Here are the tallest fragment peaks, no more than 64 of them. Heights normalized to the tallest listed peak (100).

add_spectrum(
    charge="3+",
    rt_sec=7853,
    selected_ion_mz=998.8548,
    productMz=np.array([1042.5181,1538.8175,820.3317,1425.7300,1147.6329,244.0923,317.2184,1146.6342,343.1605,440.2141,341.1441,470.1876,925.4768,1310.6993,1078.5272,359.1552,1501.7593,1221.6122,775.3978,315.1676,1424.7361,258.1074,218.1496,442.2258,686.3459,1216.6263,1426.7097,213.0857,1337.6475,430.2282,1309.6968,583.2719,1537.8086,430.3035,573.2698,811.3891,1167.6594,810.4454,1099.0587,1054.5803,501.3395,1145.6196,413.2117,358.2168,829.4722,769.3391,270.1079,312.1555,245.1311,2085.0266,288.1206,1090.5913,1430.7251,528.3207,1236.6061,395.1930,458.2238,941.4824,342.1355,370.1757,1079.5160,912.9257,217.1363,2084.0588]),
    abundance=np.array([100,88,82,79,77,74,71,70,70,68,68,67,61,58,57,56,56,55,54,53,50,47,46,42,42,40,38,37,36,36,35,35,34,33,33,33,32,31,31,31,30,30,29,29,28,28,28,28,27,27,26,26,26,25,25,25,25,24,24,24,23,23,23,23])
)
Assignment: GADVVMILLPDEQIADVYKNEVHANIK
Certainty: 0.90
Modified residues: none | Molecular formula: C133H216N34O42S | Precursor error: -3.5 ppm | Intensity explained: 14% | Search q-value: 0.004 | Protein: Ketol-acid reductoisomerase (NADP(+)) (ilvC, Q1LPX7) | Location: 72-98 | Organism: Cupriavidus metallidurans | Stretches of unproven order: G1-D3, L8-N20, E21-I26
What each peak is:
| m/z | ion |
|---|---|
| 244.0923 | b3 |
| 315.1676 | a4 |
| 343.1605 | b4 |
| 442.2258 | b5 |
| 573.2698 | b6 |
| 686.3459 | b7 |
| 810.4454 | y7 |
| 1424.7361 | b26^2 |
Likely co-fragmented peptide: AGETVLDYGC[Carbamidomethyl]GSGILAIVAK, charge 2, m/z 997.52; its peaks: y2 218.1496, b3 258.1074, y3 317.2184, b4 359.1552, y4 430.3035, b5 458.2238, y5 501.3395

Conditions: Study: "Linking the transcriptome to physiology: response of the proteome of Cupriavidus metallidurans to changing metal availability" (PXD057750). The biological source of the sample is Cupriavidus metallidurans CH34. The sample was digested using trypsin. For these measurements the instrument was Orbitrap Exploris 480 and fragmentation was done by HCD.